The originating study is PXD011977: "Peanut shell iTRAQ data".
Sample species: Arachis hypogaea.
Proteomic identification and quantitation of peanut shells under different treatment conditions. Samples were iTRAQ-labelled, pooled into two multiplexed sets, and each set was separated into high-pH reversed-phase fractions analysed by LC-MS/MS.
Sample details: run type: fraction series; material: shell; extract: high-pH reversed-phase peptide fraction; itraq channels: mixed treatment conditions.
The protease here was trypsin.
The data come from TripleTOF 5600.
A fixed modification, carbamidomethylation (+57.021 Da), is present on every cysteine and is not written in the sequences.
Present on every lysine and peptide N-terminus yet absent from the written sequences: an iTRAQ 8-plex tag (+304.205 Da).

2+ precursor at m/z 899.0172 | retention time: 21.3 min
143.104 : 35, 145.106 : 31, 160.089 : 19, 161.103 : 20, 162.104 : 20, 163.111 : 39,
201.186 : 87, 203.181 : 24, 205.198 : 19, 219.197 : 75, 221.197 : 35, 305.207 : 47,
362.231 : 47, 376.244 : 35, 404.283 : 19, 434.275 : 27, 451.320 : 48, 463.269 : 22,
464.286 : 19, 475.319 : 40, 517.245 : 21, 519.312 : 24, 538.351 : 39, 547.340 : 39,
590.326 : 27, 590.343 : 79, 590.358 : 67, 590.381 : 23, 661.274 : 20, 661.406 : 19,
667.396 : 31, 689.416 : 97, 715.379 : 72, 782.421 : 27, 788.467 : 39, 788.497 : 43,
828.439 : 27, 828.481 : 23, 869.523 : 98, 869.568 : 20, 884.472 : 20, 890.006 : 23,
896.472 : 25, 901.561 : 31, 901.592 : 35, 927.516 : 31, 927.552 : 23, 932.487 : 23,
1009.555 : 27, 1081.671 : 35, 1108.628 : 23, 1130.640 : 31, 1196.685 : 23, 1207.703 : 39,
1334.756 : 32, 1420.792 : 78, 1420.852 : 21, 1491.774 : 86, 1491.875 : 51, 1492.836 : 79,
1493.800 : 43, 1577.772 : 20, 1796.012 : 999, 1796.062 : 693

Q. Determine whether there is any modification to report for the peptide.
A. No, nothing to report.

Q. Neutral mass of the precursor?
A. (m/z − 1.00728) × 2 = 1796.020 Da.

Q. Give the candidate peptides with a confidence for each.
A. GIDVVLNDESK [firm, 99%]

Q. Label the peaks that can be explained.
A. 451.320 [y1] | 538.351 [y2] | 667.396 [y3] | 782.421 [y4] | 896.472 [y5] | 1009.555 [y6] | 1108.628 [y7] | 1207.703 [y8] | 362.231 [b1] | 475.319 [b2] | 590.343 [b3] | 689.416 [b4] | 788.467 [b5] | 901.561 [b6] | 1130.640 [b8] | 890.006 [parent-H2O++]

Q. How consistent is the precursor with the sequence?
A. The calculated m/z is 899.0143, so the error is +3.2 ppm.

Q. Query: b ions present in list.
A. b1, b2, b3, b4, b5, b6 and b8.

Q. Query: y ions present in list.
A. y1, y2, y3, y4, y5, y6, y7 and y8.

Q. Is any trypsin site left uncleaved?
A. No.